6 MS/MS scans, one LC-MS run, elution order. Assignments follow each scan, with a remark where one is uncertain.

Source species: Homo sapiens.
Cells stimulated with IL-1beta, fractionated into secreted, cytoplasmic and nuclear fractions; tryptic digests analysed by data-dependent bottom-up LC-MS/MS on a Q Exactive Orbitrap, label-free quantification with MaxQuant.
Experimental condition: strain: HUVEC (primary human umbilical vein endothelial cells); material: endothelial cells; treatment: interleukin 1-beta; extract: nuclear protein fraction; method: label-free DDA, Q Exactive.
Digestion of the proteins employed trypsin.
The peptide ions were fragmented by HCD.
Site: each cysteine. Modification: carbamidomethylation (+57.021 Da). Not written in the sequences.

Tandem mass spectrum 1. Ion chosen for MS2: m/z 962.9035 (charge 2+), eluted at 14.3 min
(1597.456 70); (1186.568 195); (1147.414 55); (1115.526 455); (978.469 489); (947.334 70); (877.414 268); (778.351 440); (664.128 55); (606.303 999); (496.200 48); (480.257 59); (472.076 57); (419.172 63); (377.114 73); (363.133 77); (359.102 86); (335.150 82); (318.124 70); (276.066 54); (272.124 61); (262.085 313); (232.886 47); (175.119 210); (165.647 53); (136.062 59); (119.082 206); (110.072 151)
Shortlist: {"TCTCDTAHTVGDGLTCR": "99%"}
Protein: Stabilin-1 (STAB1, Q9NY15); Position in protein: 1566-1582
Fragment matches: 110.072 (imm. H), 175.119 (y1), 262.085 (b2), 272.124 (int(VGD)), 276.066 (int(CD)), 318.124 (y2-NH3), 335.150 (y2), 359.102 (int(TCD-H2O)), 363.133 (b3), 377.114 (int(TCD)), 419.172 (y3-NH3), 606.303 (y5), 778.351 (y7), 877.414 (y8), 947.334 (b8), 978.469 (y9), 1115.526 (y10), 1186.568 (y11)

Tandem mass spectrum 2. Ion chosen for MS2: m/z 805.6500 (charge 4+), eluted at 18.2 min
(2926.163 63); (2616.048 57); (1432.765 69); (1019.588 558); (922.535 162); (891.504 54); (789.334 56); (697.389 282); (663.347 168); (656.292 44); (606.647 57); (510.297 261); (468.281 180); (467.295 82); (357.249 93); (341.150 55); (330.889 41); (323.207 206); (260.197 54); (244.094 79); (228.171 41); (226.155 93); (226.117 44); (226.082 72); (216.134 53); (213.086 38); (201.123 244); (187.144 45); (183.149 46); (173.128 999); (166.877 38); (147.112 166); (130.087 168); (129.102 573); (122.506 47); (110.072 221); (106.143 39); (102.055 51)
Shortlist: {"SLENETLNKEEDCHSPTSKPPKPDQPLK with an M+1 precursor": "90%"}
Protein: Eukaryotic translation initiation factor 4B (EIF4B, P23588); Position in protein: 445-472
Fragment matches: 102.055 (imm. E), 110.072 (imm. H), 129.102 (y1-H2O), 130.087 (y1-NH3), 147.112 (y1), 173.128 (a2), 201.123 (b2), 213.086 (int(PD)), 216.134 (int(SK)), 226.082 (int(EN-H2O)), 226.117 (int(QP)), 226.155 (int(KP)), 244.094 (int(EN)), 260.197 (y2), 323.207 (int(KPP)), 357.249 (y3), 467.295 (y4-H2O), 468.281 (y4-NH3), 510.297 (y9(2+)), 656.292 (b6-H2O), 663.347 (int(PPKPDQ)), 697.389 (y6), 922.535 (y8), 1019.588 (y9)

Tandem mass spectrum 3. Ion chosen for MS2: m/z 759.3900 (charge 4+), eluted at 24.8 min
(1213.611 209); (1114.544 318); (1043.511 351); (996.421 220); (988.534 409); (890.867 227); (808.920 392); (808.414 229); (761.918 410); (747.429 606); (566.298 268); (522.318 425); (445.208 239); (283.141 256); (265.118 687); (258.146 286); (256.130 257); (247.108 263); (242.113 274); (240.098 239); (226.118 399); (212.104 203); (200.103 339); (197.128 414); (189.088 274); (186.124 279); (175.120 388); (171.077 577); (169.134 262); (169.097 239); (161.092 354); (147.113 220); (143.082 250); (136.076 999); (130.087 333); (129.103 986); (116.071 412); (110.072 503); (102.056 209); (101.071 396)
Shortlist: {"STAQQ[Deamidated]ELDGKPASPTPVIVASHTANKEEK": "45%", "STAQ[Deamidated]QELDGKPASPTPVIVASHTANKEEK": "30%", "STAQQELDGKPASPTPVIVASHTANKEEK with an M+1 precursor": "15%"}
Protein: Coatomer subunit beta' (COPB2, P35606); Position in protein: 847-875
Fragment matches (top candidate): 101.071 (imm. Q), 102.056 (imm. E), 110.072 (imm. H), 129.103 (y1-H2O), 130.087 (y1-NH3), 147.113 (y1), 161.092 (a2), 171.077 (b2-H2O), 189.088 (b2), 242.113 (b3-H2O), 256.130 (int(PAS)), 258.146 (y2-H2O), 761.918 (y14(2+)), 988.534 (y19(2+)), 1043.511 (y9), 1114.544 (y10), 1213.611 (y11)

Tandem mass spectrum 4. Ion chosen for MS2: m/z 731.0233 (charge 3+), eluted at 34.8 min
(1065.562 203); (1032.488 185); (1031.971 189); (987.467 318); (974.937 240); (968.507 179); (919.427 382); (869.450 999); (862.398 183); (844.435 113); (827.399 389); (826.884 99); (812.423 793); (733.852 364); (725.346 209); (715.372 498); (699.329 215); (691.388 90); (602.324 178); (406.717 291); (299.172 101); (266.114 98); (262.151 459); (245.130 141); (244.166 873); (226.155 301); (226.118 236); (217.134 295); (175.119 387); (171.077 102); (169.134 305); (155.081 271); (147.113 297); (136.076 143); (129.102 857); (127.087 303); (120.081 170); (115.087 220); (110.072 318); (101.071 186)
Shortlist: {"KPQNAADSYSWVPERAESR": "99%"}
Protein: Complement component C1q receptor (CD93, Q9NPY3); Position in protein: 620-638
Fragment matches: 101.071 (imm. Q), 136.076 (imm. Y), 175.119 (y1), 226.118 (b4-NH3(2+)), 226.155 (b2), 262.151 (y2), 725.346 (b7), 733.852 (y12(2+)), 826.884 (y14(2+)), 827.399 (y7-NH3), 844.435 (y7), 862.398 (y15(2+)), 919.427 (y16(2+)), 974.937 (y17-NH3(2+)), 1031.971 (y18(2+))

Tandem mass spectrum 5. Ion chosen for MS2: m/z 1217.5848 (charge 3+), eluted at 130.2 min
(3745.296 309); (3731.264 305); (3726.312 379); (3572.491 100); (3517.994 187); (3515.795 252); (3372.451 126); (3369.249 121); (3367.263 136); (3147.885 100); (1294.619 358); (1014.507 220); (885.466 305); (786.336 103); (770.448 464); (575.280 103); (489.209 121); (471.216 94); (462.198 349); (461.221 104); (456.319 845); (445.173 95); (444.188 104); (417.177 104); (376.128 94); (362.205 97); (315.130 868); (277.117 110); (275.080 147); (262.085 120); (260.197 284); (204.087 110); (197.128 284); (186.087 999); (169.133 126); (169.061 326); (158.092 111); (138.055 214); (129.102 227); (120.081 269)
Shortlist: {"NAEFLTCNIPTSNASNNMVTTEKVEN[Deamidated]GQEPVIK": "90%"}
Protein: Double-stranded RNA-specific adenosine deaminase (ADAR, P55265); Position in protein: 386-418
Fragment matches: 120.081 (imm. F), 129.102 (y1-H2O), 158.092 (a2), 169.061 (b2-NH3), 169.133 (int(PV-CO)), 186.087 (b2), 197.128 (int(PV)), 260.197 (y2), 262.085 (int(TC)), 275.080 (int(CN)), 277.117 (int(EF)), 315.130 (b3), 362.205 (int(FLT)), 376.128 (int(TCN)), 444.188 (b4-H2O), 445.173 (b4-NH3), 456.319 (y4), 462.198 (b4), 575.280 (b5), 770.448 (y7), 885.466 (y8), 1014.507 (y9), 1294.619 (y24(2+))

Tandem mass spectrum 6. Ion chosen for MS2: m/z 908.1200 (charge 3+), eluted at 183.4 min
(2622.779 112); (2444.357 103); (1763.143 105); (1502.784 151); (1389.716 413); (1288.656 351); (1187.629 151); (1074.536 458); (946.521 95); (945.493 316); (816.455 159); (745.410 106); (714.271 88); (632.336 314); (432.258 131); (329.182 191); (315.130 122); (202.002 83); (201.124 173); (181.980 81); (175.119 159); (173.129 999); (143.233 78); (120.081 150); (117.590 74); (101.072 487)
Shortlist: {"SLQADTTNTDTALTTLEEALAEKER with an M+1 precursor": "90%"}
Protein: ELKS/Rab6-interacting/CAST family member 1 (ERC1, Q8IUD2); Position in protein: 603-627
Fragment matches: 101.072 (imm. Q), 173.129 (a2), 175.119 (y1), 201.124 (b2), 315.130 (int(QAD)), 329.182 (b3), 432.258 (y3), 632.336 (y5), 745.410 (y6), 816.455 (y7), 945.493 (y8), 1074.536 (y9), 1187.629 (y10), 1288.656 (y11), 1389.716 (y12), 1502.784 (y13)